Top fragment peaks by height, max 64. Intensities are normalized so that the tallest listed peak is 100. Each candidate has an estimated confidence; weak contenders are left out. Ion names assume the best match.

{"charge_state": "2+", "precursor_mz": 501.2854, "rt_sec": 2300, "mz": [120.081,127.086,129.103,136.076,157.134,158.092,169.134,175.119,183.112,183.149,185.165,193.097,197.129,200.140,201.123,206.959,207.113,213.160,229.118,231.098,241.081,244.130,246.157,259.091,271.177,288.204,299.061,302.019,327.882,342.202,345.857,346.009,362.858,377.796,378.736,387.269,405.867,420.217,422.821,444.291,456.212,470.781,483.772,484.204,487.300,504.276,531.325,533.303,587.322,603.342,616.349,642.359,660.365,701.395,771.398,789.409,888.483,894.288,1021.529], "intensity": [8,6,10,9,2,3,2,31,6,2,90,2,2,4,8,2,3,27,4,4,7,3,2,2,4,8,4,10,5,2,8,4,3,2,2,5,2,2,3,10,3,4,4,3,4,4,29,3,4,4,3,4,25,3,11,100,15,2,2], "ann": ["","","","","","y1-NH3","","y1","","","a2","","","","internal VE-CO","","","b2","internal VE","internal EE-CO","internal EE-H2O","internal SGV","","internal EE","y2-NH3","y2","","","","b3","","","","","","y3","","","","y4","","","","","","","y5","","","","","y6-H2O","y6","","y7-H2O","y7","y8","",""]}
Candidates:
1. LVEESGVIR | 99%
Theoretical neutral mass: 1000.5553 Da | Precursor mass error: +0.9 ppm | Intensity explained: 72% | Backbone bonds with an ion: 8 of 8 | Neutral mass: 1000.556 Da

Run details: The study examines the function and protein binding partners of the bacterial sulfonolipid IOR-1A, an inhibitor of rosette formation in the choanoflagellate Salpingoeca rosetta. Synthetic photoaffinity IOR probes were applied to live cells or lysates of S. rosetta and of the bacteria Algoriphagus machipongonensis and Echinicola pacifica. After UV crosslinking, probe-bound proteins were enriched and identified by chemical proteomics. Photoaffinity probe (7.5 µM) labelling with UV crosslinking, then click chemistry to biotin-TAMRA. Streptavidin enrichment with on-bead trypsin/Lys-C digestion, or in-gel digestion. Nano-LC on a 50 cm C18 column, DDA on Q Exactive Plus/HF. Proteins were digested with trypsin.